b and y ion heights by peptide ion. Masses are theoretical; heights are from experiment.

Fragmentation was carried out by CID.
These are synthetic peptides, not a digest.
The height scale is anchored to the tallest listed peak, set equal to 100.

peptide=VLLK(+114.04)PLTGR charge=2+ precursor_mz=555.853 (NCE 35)
175.119 1 y1
213.160 13 b2
232.140 3 y2
326.244 8 b3
333.188 3 y3
393.235 17 y6++
440.287 2 b7++
446.272 2 y4
449.777 95 y7++
468.797 3 b8++
506.319 15 y8++
543.325 100 y5
568.382 37 b4
665.434 1 b5
778.519 3 b6
785.463 23 y6
879.566 3 b7
898.547 16 y7

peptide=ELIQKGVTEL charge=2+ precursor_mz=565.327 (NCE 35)
243.134 40 b2
261.145 13 y2
306.689 9 b5++
356.218 47 b3
362.192 36 y3
387.721 7 y7++
435.258 7 b8++
444.263 29 y8++
461.261 2 y4
484.277 7 b4
499.779 100 b9++
500.806 7 y9++
518.282 11 y5
612.372 7 b5
646.377 29 y6
768.461 27 b7
774.436 36 y7
869.509 20 b8
887.520 22 y8
998.552 9 b9

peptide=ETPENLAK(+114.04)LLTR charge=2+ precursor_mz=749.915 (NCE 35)
276.167 7 y2
389.251 7 y3
502.335 13 y4
521.822 2 y8++
634.870 100 y10++
684.320 6 b6
685.394 4 y11++
744.473 5 y5
815.510 15 y6
928.594 4 y7
997.495 3 b8
1042.637 4 y8
1110.579 2 b9
1223.663 3 b10
1268.732 3 y10
1324.711 1 b11

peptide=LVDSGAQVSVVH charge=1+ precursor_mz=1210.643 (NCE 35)
354.214 1 y3
441.246 51 y4
472.240 4 b5
540.314 51 y5
543.277 11 b6
668.373 12 y6
671.336 38 b7
739.410 13 y7
770.404 76 b8
796.431 17 y8
857.436 34 b9
883.463 99 y9
956.505 100 b10
998.490 33 y10
1055.573 78 b11
1097.559 3 y11

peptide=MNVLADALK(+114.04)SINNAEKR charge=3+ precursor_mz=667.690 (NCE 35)
246.091 23 b2
303.214 4 y2
345.159 26 b3
458.243 6 b4
466.251 4 y8++
503.294 1 y4
529.280 3 b5
587.320 4 y9++
635.845 1 b11++
643.862 3 y10++
644.307 3 b6
679.381 10 y11++
715.344 1 b7
731.379 2 y6
736.894 39 y12++
772.413 81 y13++
828.955 100 y14++
849.928 1 b15++
878.489 71 y15++
931.496 1 y8
935.511 59 y16++

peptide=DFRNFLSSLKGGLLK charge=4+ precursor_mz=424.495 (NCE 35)
263.103 1 b2
301.527 3 y9+++
339.222 3 y10+++
340.661 7 b5++
364.755 2 y7++
397.203 18 b6++
408.271 7 y8++
440.719 1 b7++
451.787 100 y9++
478.293 18 y13+++
487.324 1 y5
508.329 13 y10++
527.315 1 y14+++
533.247 2 b4
581.863 2 y11++
680.315 5 b5

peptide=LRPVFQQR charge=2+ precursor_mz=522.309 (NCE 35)
175.119 4 y1
270.192 28 b2
339.190 5 y5++
371.224 2 b6++
387.716 11 y6++
431.236 5 y3
466.314 12 b4
578.305 8 y4
613.382 6 b5
677.373 2 y5
741.441 8 b6
774.426 100 y6
869.499 8 b7

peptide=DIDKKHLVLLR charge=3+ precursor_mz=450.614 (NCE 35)
175.119 6 y1
201.147 63 y3++
229.118 13 b2
288.203 8 y2
307.223 6 y5++
344.145 6 b3
369.201 10 b6++
375.753 50 y6++
401.287 52 y3
425.743 25 b7++
439.800 19 y7++
472.240 4 b4
475.277 13 b8++
500.355 73 y4
503.848 65 y8++
531.819 6 b9++
561.361 100 y9++
588.361 6 b10++
600.335 15 b5
613.440 40 y5
750.498 17 y6
878.593 4 y7

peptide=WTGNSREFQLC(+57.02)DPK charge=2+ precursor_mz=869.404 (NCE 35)
244.166 3 y2
519.223 1 y4
632.307 2 y5
702.332 1 b6
725.841 1 y12++
747.825 4 b12++
831.374 1 b7
978.443 2 b8
1106.501 4 b9
1219.585 3 b10
1379.616 2 b11
1494.643 100 b12

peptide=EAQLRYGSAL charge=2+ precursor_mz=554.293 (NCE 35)
201.087 3 b2
203.139 10 y2
290.171 3 y3
329.146 12 b3
333.682 1 y6++
347.193 9 y4
381.201 1 b6++
390.224 1 y7++
442.230 2 b4
453.227 3 b8++
454.253 8 y8++
488.746 100 b9++
489.772 10 y9++
510.256 41 y5
598.331 13 b5
666.357 27 y6
761.394 8 b6
779.441 9 y7
818.416 10 b7
905.448 5 b8
907.500 3 y8
976.485 3 b9
978.537 2 y9

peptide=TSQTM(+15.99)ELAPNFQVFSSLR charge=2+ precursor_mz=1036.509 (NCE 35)
375.235 1 y3
462.267 5 y4
565.229 2 b5
609.336 11 y5
689.878 2 y12++
694.271 2 b6
708.404 7 y6
754.399 2 y13++
807.355 8 b7
827.917 2 y14++
836.462 7 y7
878.392 33 b8
942.470 3 y16++
975.445 3 b9
983.531 8 y8
985.986 2 y17++
1089.488 1 b10
1097.574 2 y9
1194.627 100 y10
1236.557 3 b11
1265.664 33 y11
1364.615 3 b12
1378.748 5 y12
1463.683 4 b13
1507.790 3 y13
1610.752 2 b14
1697.784 2 b15
1897.900 1 b17